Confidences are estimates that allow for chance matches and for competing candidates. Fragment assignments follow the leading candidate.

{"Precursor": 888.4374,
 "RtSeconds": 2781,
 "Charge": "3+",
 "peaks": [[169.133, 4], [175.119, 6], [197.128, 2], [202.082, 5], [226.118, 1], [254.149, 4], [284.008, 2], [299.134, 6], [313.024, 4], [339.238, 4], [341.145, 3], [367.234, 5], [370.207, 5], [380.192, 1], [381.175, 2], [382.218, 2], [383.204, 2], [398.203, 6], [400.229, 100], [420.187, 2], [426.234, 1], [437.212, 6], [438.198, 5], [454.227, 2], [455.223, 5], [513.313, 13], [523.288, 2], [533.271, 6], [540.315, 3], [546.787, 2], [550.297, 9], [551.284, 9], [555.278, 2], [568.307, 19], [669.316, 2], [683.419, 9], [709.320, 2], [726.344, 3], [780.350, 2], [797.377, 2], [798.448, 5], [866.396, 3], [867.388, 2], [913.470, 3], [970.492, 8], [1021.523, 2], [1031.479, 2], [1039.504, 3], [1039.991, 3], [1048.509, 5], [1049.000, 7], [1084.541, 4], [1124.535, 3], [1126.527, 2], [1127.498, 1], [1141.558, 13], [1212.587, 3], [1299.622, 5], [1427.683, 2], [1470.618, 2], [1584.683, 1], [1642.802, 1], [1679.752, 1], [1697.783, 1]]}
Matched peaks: y1 +R 175.119 | y3 +PQ 400.229 | y4 +I 513.313 | y6 +GL 683.419 | y7 +D 798.448 | y8 +D 913.470 | y9 +G 970.492 | y10 +N 1084.541 | y11 +G 1141.558 | y12 +A 1212.587 | y13 +S 1299.622 | y15 +GA 1427.683 | y21^2 1048.509 | b2 +SN 202.082 | b3 +P 299.134 | b4 +V 398.203 | b5 +G 455.223 | b6 +L 568.307 | b10 1021.523 | y3-H2O 382.218 | y3-NH3 383.204 | y11-NH3 1124.535 | y21-H2O^2 1039.504 | y21-NH3^2 1039.991 | b4-H2O 380.192 | b4-NH3 381.175 | b5-H2O 437.212 | b5-NH3 438.198 | b6-H2O 550.297 | b6-NH3 551.284 | a4 370.207 | a6 540.315 | int(PV-CO) 169.133 | int(PV) 197.128 | int(PQ) 226.118 | int(PVG) 254.149 | int(PEN) 341.145 | int(PVGL) 367.234 | int(LPEN) 454.227 | int(PENLT) 555.278 | int(PENLTN) 669.316
Sequences that fit:
  SNPVGLPENLTNGASAGNGDDGLIPQR | 0.99
Elemental formula: C110H179N35O42; Precursor error: -1.6 ppm; Matched intensity: 84%; Backbone bonds with an ion: 18 of 26; Neutral mass: 2662.290 Da; Order not shown by the fragments: S1-N2, P7-L10, T11-N12, G13-A14, G22-L23, P25-Q26

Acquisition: The sample derives from Homo sapiens. Fragmentation method: HCD.